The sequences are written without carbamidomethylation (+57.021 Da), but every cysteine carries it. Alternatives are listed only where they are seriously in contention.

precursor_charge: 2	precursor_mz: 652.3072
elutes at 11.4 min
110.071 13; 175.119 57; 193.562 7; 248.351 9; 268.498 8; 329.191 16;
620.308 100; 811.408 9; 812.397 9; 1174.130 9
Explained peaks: {"175.119": "y1", "329.191": "y3", "620.308": "prec-CH4SO++"}
Peptide: GRVDM[Oxidation]GDVEPGR (low)

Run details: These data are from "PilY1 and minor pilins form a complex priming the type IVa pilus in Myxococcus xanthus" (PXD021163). Species sampled: Myxococcus xanthus DK 1622. Experimental condition: strain: DK1622 derivative. Digested with trypsin. The experiment used Q Exactive as its mass spectrometer.